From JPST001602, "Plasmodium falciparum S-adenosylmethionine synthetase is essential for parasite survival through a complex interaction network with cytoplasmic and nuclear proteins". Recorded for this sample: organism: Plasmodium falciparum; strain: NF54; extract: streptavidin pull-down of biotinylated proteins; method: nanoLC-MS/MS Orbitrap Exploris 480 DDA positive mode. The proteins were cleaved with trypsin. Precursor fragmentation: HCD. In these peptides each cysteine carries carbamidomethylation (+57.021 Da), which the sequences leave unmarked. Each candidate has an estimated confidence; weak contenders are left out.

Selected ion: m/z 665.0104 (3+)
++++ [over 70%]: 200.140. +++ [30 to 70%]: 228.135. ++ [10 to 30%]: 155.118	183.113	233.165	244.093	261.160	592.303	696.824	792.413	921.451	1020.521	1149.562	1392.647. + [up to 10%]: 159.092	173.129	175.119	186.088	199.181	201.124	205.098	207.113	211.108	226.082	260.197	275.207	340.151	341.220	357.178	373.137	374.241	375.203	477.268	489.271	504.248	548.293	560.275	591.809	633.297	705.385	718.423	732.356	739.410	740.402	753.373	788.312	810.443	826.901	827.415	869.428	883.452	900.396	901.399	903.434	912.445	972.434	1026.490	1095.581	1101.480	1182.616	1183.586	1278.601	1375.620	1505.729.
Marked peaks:
mz,ion
275.21,y2
477.27,y4
592.30,y5
705.39,y6
792.41,y7
921.45,y8
1020.52,y9
1149.56,y10
1278.60,y11
1392.65,y12
696.82,y12^2+
1505.73,y13
753.37,y13^2+
826.90,y14^2+
883.45,y15^2+
228.14,b2
341.22,b3
903.43,y8-H2O
1375.62,y12-NH3
211.11,b2-NH3
827.42,b7-NH3
1183.59,b10-H2O
200.14,a2
173.13,internal-SI-CO
183.11,internal-SI-H2O
201.12,internal-SI
226.08,internal-NE-H2O
233.17,internal-LF-CO
244.09,internal-NE
261.16,internal-LF
357.18,internal-INE
373.14,internal-NEE
374.24,internal-ILF
375.20,internal-FIN
504.25,internal-FINE
Likeliest peptide: NILFINEEVESIDSDKK [0.99]
Formula: C87H141N21O32
Calculated mass: 1992.0052 Da
Matched intensity: 76%
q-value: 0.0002
Order not shown by the fragments: N1-I2, S14-D15